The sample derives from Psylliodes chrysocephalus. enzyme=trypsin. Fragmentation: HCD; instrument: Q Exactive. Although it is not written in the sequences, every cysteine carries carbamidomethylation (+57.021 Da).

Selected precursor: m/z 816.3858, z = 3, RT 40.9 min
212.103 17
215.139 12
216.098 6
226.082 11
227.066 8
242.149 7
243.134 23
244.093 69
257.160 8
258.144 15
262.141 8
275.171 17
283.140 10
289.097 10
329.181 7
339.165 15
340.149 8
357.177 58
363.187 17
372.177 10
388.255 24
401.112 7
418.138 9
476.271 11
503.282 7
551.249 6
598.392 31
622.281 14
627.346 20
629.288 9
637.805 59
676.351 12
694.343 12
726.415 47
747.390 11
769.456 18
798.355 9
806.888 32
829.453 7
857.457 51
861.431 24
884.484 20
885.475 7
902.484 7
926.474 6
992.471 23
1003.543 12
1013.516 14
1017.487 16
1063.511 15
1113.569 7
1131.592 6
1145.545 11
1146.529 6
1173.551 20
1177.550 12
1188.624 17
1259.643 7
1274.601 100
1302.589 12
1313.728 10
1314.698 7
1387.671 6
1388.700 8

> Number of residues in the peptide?
The peptide is 20 residues long.

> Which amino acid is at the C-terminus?
Lysine (K)

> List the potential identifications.
LRDIEVMCQECEDGNPIIQK
Confidence: secure

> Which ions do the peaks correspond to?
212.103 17 NP internal
215.139 12 IE-28 internal
216.098 6 n/a
226.082 11 n/a
227.066 8 n/a
242.149 7 IQ internal
243.134 23 IE internal
244.093 69 n/a
257.160 8 y2-18
258.144 15 y2-17
262.141 8 n/a
275.171 17 y2
283.140 10 n/a
289.097 10 CQ internal
329.181 7 n/a
339.165 15 n/a
340.149 8 n/a
357.177 58 n/a
363.187 17 n/a
372.177 10 n/a
388.255 24 y3
401.112 7 n/a
418.138 9 CQE internal
476.271 11 n/a
503.282 7 n/a
551.249 6 n/a
598.392 31 y5
622.281 14 n/a
627.346 20 b5
629.288 9 b10-17(2+)
637.805 59 n/a
676.351 12 n/a
694.343 12 n/a
726.415 47 b6
747.390 11 n/a
769.456 18 y7
798.355 9 n/a
806.888 32 n/a
829.453 7 n/a
857.457 51 b7
861.431 24 n/a
884.484 20 y8
885.475 7 n/a
902.484 7 n/a
926.474 6 n/a
992.471 23 n/a
1003.543 12 n/a
1013.516 14 n/a
1017.487 16 b8
1063.511 15 n/a
1113.569 7 n/a
1131.592 6 n/a
1145.545 11 b9
1146.529 6 n/a
1173.551 20 y10
1177.550 12 n/a
1188.624 17 n/a
1259.643 7 n/a
1274.601 100 n/a
1302.589 12 y11
1313.728 10 n/a
1314.698 7 n/a
1387.671 6 n/a
1388.700 8 n/a

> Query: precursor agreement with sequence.
The computed m/z is 816.3836; the error is therefore +2.7 ppm.

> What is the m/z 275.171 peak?
The m/z 275.171 peak is y2, meaning the last 2 residues (QK), charge 1+.